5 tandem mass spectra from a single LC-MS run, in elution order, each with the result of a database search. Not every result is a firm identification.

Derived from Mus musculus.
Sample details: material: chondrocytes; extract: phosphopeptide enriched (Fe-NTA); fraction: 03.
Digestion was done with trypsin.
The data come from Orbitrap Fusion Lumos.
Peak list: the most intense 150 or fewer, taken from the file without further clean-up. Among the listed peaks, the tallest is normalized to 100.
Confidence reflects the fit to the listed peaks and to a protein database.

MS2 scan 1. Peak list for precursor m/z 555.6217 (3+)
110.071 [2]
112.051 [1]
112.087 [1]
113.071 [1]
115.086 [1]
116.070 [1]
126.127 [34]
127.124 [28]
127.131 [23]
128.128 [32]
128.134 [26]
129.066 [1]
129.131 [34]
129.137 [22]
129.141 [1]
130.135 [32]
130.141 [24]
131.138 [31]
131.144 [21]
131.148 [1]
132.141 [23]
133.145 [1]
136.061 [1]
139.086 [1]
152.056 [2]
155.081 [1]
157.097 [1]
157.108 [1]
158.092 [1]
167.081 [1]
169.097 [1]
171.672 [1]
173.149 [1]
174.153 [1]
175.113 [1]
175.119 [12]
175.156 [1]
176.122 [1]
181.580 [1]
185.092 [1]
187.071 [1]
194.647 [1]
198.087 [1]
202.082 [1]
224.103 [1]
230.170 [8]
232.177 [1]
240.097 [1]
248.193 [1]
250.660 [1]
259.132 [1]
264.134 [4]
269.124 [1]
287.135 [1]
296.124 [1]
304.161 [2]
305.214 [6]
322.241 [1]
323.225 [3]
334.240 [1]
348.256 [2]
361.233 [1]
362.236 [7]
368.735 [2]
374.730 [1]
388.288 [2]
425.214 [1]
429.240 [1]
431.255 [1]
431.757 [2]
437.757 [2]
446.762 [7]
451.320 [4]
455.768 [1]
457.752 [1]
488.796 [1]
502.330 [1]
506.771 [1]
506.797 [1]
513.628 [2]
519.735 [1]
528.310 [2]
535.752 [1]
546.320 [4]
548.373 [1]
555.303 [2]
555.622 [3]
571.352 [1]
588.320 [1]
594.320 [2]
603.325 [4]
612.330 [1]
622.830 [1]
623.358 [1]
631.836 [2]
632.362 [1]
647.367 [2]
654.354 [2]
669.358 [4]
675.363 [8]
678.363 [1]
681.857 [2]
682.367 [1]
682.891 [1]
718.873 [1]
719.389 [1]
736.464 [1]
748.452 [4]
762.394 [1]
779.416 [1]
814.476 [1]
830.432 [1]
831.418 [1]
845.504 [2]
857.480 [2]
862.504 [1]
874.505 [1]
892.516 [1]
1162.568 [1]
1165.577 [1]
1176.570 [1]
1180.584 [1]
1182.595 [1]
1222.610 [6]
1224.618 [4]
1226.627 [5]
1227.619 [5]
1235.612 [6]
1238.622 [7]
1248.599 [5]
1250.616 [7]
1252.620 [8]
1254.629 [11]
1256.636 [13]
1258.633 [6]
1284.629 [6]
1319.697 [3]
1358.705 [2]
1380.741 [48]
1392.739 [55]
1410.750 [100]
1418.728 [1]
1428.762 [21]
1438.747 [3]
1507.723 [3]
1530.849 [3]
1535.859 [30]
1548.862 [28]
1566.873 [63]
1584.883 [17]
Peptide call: [TMTpro]-GPSESS[Phospho]K[TMTpro]ER
Estimated confidence: 0.90
Close rivals: [TMTpro]-GPSES[Phospho]SK[TMTpro]ER (prob. 0.05)
Positional isomers that this scan does not fully resolve.
Marked peaks under the best match:
112.087 → immonium R-NH3
126.127 → tag reporter
127.124 → tag reporter
127.131 → tag reporter
128.128 → tag reporter
128.134 → tag reporter
129.131 → tag reporter
129.137 → tag reporter
129.141 → tag reporter
130.135 → tag reporter
130.141 → tag reporter
131.138 → tag reporter
131.144 → tag reporter
131.148 → tag reporter
132.141 → tag reporter
133.145 → tag reporter
157.108 → y1-H2O
158.092 → y1-NH3
175.119 → y1
176.122 → y1 isotope
287.135 → y2-NH3
304.161 → y2
305.214 → intact tag
334.240 → a1
362.236 → b1
368.735 → y3++
446.762 → y5-H3PO4++
528.310 → b3-H2O
546.320 → b3
555.622 → prec+++
603.325 → y8-H3PO4++
632.362 → b7-H3PO4++
647.367 → a4
675.363 → b4
736.464 → y3
762.394 → b5
831.418 → b6-H3PO4
892.516 → y5-H3PO4

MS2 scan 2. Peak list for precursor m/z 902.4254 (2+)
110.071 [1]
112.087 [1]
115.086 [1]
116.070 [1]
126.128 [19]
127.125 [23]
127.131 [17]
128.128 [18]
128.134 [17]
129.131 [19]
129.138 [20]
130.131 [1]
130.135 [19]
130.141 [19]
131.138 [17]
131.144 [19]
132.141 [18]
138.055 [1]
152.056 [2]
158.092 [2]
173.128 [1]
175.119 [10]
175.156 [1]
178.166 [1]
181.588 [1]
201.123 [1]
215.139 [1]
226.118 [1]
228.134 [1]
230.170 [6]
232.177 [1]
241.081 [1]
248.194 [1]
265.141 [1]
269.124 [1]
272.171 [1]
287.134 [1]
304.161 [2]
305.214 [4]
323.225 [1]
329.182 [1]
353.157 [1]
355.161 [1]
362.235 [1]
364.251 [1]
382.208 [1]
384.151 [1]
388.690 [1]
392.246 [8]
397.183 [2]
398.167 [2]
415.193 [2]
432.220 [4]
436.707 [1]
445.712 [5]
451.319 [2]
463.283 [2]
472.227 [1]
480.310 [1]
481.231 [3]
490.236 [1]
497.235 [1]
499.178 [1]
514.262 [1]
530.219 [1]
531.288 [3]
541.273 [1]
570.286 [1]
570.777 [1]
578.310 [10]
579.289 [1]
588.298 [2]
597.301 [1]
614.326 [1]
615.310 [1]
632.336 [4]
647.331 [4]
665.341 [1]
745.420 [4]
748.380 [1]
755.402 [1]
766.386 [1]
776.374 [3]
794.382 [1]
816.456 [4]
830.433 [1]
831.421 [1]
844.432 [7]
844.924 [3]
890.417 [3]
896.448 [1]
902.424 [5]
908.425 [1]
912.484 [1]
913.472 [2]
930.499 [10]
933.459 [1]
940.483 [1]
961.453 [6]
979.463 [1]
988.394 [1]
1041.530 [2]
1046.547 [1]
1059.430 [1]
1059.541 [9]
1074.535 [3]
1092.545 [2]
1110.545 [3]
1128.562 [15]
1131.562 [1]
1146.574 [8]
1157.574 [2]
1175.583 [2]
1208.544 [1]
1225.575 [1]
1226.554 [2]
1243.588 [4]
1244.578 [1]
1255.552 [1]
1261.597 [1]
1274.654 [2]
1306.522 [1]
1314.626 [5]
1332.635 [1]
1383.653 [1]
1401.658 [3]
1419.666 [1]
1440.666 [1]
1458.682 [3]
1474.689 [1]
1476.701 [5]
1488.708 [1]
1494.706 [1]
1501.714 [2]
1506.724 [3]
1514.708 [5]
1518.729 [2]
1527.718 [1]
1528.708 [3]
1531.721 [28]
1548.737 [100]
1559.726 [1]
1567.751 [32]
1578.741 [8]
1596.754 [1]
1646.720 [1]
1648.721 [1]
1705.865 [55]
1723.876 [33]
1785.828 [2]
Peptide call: [TMTpro]-SADS[Phospho]ENALTVQER
Estimated confidence: 0.99
Marked peaks:
112.087 → immonium R-NH3
126.128 → tag reporter
127.125 → tag reporter
127.131 → tag reporter
128.128 → tag reporter
128.134 → tag reporter
129.131 → tag reporter
129.138 → tag reporter
130.131 → tag reporter
130.135 → tag reporter
130.141 → tag reporter
131.138 → tag reporter
131.144 → tag reporter
132.141 → tag reporter
158.092 → y1-NH3
175.119 → y1
287.134 → y2-NH3
304.161 → y2
305.214 → intact tag
329.182 → int TVQ
364.251 → a1
392.246 → b1
415.193 → y3-NH3
432.220 → y3
463.283 → b2
514.262 → y4-NH3
531.288 → y4
578.310 → b3
614.326 → y5-H2O
615.310 → y5-NH3
632.336 → y5
647.331 → b4-H3PO4
745.420 → y6
776.374 → b5-H3PO4
816.456 → y7
890.417 → b6-H3PO4
902.424 → prec++
912.484 → y8-H2O
913.472 → y8-NH3
930.499 → y8
961.453 → b7-H3PO4
988.394 → b6
1041.530 → y9-H2O
1059.430 → b7
1059.541 → y9
1074.535 → b8-H3PO4
1128.562 → y10-H3PO4
1175.583 → b9-H3PO4
1243.588 → y11-H3PO4
1255.552 → b9-H2O
1274.654 → b10-H3PO4
1314.626 → y12-H3PO4

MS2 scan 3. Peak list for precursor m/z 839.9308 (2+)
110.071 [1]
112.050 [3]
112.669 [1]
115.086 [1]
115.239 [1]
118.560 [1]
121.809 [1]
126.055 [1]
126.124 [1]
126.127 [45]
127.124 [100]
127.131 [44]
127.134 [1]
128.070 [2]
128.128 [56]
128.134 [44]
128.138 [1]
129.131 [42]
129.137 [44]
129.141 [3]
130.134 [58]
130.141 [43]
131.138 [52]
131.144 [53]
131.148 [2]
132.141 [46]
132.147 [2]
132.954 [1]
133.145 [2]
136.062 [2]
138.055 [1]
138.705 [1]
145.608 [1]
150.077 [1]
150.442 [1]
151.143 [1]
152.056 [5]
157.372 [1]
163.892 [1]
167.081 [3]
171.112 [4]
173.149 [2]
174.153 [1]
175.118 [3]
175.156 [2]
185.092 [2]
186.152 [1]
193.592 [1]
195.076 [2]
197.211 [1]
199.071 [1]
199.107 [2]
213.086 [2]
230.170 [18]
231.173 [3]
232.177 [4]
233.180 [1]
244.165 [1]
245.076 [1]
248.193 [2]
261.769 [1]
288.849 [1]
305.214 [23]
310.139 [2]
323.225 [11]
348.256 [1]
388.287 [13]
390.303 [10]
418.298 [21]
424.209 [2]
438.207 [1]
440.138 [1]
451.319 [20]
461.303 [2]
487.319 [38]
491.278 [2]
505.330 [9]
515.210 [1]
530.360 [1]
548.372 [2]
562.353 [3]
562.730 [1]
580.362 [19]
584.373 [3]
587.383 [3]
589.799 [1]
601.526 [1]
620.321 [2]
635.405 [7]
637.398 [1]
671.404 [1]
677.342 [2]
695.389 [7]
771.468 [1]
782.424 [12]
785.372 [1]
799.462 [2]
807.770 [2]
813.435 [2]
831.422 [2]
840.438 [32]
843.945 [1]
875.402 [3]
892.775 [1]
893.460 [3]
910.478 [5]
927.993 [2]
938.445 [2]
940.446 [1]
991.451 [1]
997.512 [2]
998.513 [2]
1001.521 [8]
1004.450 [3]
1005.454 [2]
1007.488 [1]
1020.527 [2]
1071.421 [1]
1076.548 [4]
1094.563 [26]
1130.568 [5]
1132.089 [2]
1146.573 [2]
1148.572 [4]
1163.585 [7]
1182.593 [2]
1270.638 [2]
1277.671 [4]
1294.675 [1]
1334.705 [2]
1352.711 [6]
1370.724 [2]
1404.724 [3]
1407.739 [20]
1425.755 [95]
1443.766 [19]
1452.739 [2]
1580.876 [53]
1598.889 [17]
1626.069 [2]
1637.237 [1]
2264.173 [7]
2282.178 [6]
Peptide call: [TMTpro]-IS[Phospho]PSQSDEK[TMTpro]
Estimated confidence: 0.99
Marked peaks:
126.124 → tag reporter
126.127 → tag reporter
127.124 → tag reporter
127.131 → tag reporter
127.134 → tag reporter
128.128 → tag reporter
128.134 → tag reporter
128.138 → tag reporter
129.131 → tag reporter
129.137 → tag reporter
129.141 → tag reporter
130.134 → tag reporter
130.141 → tag reporter
131.138 → tag reporter
131.144 → tag reporter
131.148 → tag reporter
132.141 → tag reporter
132.147 → tag reporter
133.145 → tag reporter
305.214 → intact tag
390.303 → a1
418.298 → b1
451.319 → y1
487.319 → b2-H3PO4
515.210 → int PSQSD
562.353 → y2-H2O
580.362 → y2
584.373 → b3-H3PO4
671.404 → b4-H3PO4
695.389 → y3
782.424 → y4
799.462 → b5-H3PO4
831.422 → prec-NH3++
893.460 → y5-NH3
910.478 → y5
997.512 → y6
998.513 → y6 isotope
1001.521 → b7-H3PO4
1076.548 → y7-H2O
1094.563 → y7
1130.568 → b8-H3PO4
1163.585 → y8-H3PO4

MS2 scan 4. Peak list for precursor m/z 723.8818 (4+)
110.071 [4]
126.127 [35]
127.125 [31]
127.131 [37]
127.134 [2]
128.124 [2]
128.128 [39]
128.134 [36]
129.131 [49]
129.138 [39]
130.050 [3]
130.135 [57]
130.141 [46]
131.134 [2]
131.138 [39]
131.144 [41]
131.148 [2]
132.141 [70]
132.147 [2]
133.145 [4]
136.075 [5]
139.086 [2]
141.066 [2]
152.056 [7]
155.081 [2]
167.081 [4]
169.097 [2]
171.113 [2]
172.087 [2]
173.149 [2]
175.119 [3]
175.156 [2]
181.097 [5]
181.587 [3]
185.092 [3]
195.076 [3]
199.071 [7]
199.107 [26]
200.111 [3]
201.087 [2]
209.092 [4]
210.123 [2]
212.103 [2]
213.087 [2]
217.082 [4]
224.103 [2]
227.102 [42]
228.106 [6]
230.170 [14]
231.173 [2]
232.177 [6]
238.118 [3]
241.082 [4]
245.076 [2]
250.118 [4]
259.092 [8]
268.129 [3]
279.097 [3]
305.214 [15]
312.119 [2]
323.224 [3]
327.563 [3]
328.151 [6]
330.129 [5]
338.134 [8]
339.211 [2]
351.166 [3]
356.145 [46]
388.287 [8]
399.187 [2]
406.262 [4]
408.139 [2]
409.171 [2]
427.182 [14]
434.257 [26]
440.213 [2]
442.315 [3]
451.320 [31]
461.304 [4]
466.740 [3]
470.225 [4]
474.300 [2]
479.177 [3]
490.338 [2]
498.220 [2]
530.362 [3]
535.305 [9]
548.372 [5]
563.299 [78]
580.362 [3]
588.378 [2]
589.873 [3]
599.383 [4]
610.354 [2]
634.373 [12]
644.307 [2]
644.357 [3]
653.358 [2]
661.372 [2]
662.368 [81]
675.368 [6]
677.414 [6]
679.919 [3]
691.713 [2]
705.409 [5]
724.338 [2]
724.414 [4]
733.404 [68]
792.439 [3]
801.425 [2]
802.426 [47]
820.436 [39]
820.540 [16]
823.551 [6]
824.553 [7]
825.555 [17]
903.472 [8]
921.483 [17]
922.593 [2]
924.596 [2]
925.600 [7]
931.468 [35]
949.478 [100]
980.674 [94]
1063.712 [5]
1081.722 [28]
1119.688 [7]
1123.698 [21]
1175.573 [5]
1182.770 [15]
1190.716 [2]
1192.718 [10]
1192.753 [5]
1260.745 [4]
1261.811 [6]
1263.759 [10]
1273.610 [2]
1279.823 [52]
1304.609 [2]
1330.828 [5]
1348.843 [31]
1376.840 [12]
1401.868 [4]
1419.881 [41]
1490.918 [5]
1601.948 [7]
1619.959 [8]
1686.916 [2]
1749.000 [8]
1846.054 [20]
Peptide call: [TMTpro]-EEVASEPEEAAS[Phospho]PTTPK[TMTpro]K[TMTpro]
Estimated confidence: 0.99
Marked peaks:
126.127 → tag reporter
127.125 → tag reporter
127.131 → tag reporter
127.134 → tag reporter
128.124 → tag reporter
128.128 → tag reporter
128.134 → tag reporter
129.131 → tag reporter
129.138 → tag reporter
130.135 → tag reporter
130.141 → tag reporter
131.134 → tag reporter
131.138 → tag reporter
131.144 → tag reporter
131.148 → tag reporter
132.141 → tag reporter
132.147 → tag reporter
133.145 → tag reporter
171.113 → int VA
181.097 → int PT-H2O
199.071 → int SE-H2O
199.107 → int PT
200.111 → int PT isotope
201.087 → int EA
209.092 → int EP-H2O
217.082 → int SE
227.102 → int EP
228.106 → int EP isotope
241.082 → int EE-H2O
259.092 → int EE
305.214 → intact tag
312.119 → int EEA-H2O
327.563 → y3+++
330.129 → int EEA
338.134 → int EPE-H2O
356.145 → int EPE
406.262 → a1
427.182 → int PEEA
434.257 → b1
442.315 → y2++
451.320 → y1
498.220 → int PEEAA
530.362 → int PK[TMTpro]
535.305 → a2
563.299 → b2
634.373 → a3
644.357 → b3-H2O
662.368 → b3
705.409 → a4
733.404 → b4
792.439 → a5
802.426 → b5-H2O
820.436 → b5
921.483 → a6
931.468 → b6-H2O
949.478 → b6
980.674 → y3
1063.712 → y4-H2O
1081.722 → y4
1175.573 → b8
1182.770 → y5
1261.811 → y6-H2O
1279.823 → y6
1304.609 → b9
1348.843 → y7-H3PO4
1419.881 → y8-H3PO4
1490.918 → y9-H3PO4
1619.959 → y10-H3PO4
1749.000 → y11-H3PO4
1846.054 → y12-H3PO4

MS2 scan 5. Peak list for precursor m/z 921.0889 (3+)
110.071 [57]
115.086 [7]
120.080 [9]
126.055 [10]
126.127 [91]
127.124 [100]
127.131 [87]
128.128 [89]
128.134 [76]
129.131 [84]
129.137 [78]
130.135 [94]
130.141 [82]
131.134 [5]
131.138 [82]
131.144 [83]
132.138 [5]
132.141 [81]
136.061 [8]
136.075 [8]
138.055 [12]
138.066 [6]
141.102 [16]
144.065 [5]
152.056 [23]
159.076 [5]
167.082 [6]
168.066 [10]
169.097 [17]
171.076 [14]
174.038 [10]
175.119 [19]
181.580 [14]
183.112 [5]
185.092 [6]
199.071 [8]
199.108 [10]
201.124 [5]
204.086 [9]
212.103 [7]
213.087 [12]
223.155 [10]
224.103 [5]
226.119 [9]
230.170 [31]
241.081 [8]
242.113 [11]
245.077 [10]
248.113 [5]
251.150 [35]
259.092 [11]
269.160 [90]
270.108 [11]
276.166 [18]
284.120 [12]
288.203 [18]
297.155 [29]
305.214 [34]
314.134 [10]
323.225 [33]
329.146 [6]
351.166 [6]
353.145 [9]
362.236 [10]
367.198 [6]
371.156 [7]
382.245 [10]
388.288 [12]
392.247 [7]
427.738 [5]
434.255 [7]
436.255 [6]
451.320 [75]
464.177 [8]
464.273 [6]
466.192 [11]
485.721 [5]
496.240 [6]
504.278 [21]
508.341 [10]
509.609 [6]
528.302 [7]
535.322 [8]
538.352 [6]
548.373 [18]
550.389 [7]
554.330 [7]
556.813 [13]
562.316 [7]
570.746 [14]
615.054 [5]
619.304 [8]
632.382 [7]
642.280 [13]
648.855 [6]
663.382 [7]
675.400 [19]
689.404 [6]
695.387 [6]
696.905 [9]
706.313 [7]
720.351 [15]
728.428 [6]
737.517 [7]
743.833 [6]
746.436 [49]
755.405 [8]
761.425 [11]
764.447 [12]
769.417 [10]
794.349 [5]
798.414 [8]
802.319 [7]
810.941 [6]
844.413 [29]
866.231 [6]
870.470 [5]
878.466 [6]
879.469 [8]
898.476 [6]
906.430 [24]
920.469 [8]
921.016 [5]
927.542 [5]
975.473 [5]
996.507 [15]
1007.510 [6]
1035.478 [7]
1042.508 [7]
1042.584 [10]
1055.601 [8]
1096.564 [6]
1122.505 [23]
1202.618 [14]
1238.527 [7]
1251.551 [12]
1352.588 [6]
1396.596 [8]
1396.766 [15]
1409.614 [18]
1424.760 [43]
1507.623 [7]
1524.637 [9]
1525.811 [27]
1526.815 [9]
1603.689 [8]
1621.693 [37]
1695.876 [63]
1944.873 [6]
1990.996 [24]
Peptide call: [TMTpro]-SS[Phospho]TLAPAQPDGTESEWTDVETR
Estimated confidence: 0.65
Close rivals: [TMTpro]-SST[Phospho]LAPAQPDGTESEWTDVETR (prob. 0.30)
Positional isomers that this scan does not fully resolve.
Marked peaks under the best match:
126.127 → tag reporter
127.124 → tag reporter
127.131 → tag reporter
128.128 → tag reporter
128.134 → tag reporter
129.131 → tag reporter
129.137 → tag reporter
130.135 → tag reporter
130.141 → tag reporter
131.134 → tag reporter
131.138 → tag reporter
131.144 → tag reporter
132.138 → tag reporter
132.141 → tag reporter
175.119 → y1
270.108 → int PDG
276.166 → y2
297.155 → int PAQ
305.214 → intact tag
371.156 → int PDGT
392.247 → b1
504.278 → y4
562.316 → b3-H3PO4
619.304 → y5
642.280 → b3-H2O
675.400 → b4-H3PO4
720.351 → y6
746.436 → b5-H3PO4
844.413 → b5
906.430 → y7
1035.478 → y8
1042.584 → b8-H3PO4
1122.505 → y9
1251.551 → y10
1352.588 → y11
1409.614 → y12
1507.623 → y13-NH3
1524.637 → y13
1603.689 → y14-H2O
1621.693 → y14